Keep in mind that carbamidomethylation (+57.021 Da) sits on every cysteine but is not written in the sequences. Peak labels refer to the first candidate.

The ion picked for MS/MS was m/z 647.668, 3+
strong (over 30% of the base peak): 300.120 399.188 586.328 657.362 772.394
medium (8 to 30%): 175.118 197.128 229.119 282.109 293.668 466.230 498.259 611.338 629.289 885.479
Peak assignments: {"y1 +R": 175.12, "y5": 586.33, "y5 2+": 293.67, "y6 +A": 657.36, "y7 +D": 772.39, "y8 +I": 885.48, "b3 +(+27.99)-SSP": 300.12, "b4 +V": 399.19, "b5 +V": 498.26, "b6 +I": 611.34, "b3-H2O": 282.11, "internal PV": 197.13, "internal ID": 229.12}
Sequences that fit: {"(+27.99)-SSPVVIDASTAIDAPSNLR": "highly likely"}
Mods: formylation on the N-terminus; Bond coverage: 9 of 18; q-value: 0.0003; Species: Homo sapiens; Observed mass: 1939.982 Da

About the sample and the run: Sample source (organism): Homo sapiens. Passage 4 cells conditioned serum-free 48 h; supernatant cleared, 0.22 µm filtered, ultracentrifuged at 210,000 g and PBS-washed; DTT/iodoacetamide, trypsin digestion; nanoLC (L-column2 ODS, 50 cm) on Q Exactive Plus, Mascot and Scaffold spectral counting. Conditions of this sample: strain: adipose tissue-derived mesenchymal stem cells (passage 4); material: small extracellular vesicles from culture supernatant; treatment: none (control); medium: serum-free advanced DMEM with GlutaMAX; time: 48 h conditioning; extract: ultracentrifugation-enriched small extracellular vesicles, tryptic digest. Protein digestion was performed with trypsin.